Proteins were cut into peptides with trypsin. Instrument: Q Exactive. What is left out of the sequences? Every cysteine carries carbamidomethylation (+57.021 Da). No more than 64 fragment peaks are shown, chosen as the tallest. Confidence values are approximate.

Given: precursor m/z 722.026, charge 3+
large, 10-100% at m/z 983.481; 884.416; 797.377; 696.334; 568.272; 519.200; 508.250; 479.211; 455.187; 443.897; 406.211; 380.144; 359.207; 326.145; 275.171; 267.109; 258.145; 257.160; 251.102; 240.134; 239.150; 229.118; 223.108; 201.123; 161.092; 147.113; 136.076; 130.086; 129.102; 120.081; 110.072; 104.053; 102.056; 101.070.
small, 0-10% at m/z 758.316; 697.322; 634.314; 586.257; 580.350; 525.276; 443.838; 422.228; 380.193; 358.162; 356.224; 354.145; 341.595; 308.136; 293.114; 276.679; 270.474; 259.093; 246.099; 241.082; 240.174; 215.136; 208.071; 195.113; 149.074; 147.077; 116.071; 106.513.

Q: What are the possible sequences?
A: TSHEIQKVEEVSYEVMQK - 99%

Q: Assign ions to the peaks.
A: [(101.070, "Q immonium"), (102.056, "E immonium"), (104.053, "M immonium"), (110.072, "H immonium"), (129.102, "y1-H2O+"), (130.086, "y1-NH3+"), (136.076, "Y immonium"), (147.113, "y1+"), (161.092, "a2+"), (201.123, "int(VE-CO)"), (223.108, "int(SY-CO)"), (229.118, "int(VE)"), (241.082, "int(EE-H2O)"), (251.102, "int(SY)"), (257.160, "y2-H2O+"), (258.145, "y2-NH3+"), (259.093, "int(EE)"), (267.109, "int(HE)"), (275.171, "y2+"), (293.114, "int(YE)"), (308.136, "b3-H2O+"), (326.145, "b3+"), (358.162, "int(VEE)"), (380.144, "int(SYE)"), (380.193, "int(HEI)"), (406.211, "y3+"), (455.187, "b4+"), (479.211, "int(EVSY)"), (508.250, "int(HEIQ)"), (568.272, "b5+"), (634.314, "y5+"), (696.334, "b6+"), (797.377, "y6+"), (884.416, "y7+"), (983.481, "y8+")]